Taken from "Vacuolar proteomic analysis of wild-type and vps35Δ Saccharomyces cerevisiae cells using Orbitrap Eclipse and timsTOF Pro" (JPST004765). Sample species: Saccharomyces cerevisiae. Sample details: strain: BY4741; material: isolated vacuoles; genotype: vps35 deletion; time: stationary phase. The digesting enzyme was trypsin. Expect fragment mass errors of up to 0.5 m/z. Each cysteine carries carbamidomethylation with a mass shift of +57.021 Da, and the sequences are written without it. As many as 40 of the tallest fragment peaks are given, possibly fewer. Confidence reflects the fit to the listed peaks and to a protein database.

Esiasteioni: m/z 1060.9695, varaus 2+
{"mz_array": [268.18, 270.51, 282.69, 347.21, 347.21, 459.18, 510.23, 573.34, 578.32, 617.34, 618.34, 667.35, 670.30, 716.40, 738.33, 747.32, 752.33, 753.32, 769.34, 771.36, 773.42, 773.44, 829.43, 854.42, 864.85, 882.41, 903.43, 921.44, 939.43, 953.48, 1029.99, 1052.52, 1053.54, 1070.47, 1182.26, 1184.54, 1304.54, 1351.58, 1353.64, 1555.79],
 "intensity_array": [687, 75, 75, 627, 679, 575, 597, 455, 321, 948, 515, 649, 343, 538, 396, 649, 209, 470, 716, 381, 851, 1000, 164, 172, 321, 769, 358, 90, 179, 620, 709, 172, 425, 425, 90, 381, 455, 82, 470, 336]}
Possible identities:
1) DTYSSGSALGMMFGVGNVGDR	0.90
Modifications: none | Molecular formula: C88H137N25O32S2 | Theoretical neutral mass: 2119.9303 Da | Mass error: -2.8 ppm | Explained intensity: 34% | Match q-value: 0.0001 | Precursor neutral mass: 2119.924 Da
Fragment matches:
| m/z | ion |
|---|---|
| 347.21 | y(3) |
| 617.34 | y(6) |
| 716.40 | y(7) |
| 773.44 | y(8) |
| 769.34 | b(8) |
| 882.41 | b(9) |
| 939.43 | b(10) |
| 1070.47 | b(11) |
| 752.33 | b(8)-NH3 |
| 921.44 | b(10)-H2O |
| 670.30 | a(7) |
| 854.42 | a(9) |